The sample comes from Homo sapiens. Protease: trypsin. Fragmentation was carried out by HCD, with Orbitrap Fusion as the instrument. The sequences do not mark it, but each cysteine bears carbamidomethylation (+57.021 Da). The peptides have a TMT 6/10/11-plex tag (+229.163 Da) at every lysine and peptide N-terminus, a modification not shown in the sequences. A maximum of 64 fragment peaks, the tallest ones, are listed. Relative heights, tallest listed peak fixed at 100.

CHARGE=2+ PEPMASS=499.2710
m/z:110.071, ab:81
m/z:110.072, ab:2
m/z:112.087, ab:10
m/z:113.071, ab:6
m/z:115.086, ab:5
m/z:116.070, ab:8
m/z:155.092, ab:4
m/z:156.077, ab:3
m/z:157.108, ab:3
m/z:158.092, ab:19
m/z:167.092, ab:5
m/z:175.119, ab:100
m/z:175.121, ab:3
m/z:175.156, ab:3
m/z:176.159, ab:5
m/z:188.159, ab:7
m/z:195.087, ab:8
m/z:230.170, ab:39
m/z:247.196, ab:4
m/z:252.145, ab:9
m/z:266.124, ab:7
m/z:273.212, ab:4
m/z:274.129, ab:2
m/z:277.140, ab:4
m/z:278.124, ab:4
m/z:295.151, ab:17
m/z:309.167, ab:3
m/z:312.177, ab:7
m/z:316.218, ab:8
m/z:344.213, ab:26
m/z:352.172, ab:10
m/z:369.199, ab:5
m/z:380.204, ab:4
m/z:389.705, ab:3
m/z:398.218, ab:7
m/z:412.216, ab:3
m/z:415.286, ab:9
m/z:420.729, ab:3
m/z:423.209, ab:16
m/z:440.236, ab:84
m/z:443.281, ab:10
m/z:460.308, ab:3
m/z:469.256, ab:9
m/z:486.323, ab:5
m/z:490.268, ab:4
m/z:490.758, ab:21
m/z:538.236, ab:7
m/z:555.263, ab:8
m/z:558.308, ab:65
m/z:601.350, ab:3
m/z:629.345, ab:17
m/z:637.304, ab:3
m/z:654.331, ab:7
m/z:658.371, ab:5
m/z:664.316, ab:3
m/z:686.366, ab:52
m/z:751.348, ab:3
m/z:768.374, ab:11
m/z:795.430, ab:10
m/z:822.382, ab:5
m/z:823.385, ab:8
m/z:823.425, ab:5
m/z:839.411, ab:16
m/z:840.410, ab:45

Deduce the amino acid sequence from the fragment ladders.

The precursor sits at m/z 499.2710 with charge 2+, so the neutral mass is 996.527 Da.

Starting from water plus a proton (19.018), the y series reads from the C-terminus:
y1 175.119: +156.101 = R
y2 312.177: +137.058 = H
y3 369.199: +57.022 = G
y4 440.236: +71.037 = A
y5 555.263: +115.027 = D
y6 654.331: +99.068 = V
Remaining mass between the last y ion and MH+: 343.20 = N with the terminal +229.16

b series, read from the N-terminus, starting from a proton (1.007):
b1 344.213: +343.206 = N with the terminal +229.16
b2 443.281: +99.068 = V
b3 558.308: +115.027 = D
b4 629.345: +71.037 = A
b5 686.366: +57.021 = G
b6 823.425: +137.059 = H
From the last b ion to the whole peptide (MH+ - H2O): 156.10 = R

Result: NVDAGHR, 996.530 Da (calculated).

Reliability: 99%
Annotation:
175.119 y1 +R
312.177 y2 +H
369.199 y3 +G
440.236 y4 +A
555.263 y5 +D
654.331 y6 +V
344.213 b1 +N
443.281 b2 +V
558.308 b3 +D
629.345 b4 +A
686.366 b5 +G
823.425 b6 +H
412.216 b6²⁺
157.108 y1-H2O
158.092 y1-NH3
295.151 y2-NH3
352.172 y3-NH3
423.209 y4-NH3
538.236 y5-NH3
637.304 y6-NH3
316.218 a1
415.286 a2
601.350 a4
658.371 a5
795.430 a6
490.268 p-H2O²⁺
490.758 p-NH3²⁺
167.092 int GH-CO
195.087 int GH
266.124 int AGH
110.071 H immonium
112.087 R-NH3 immonium
230.170 tag ion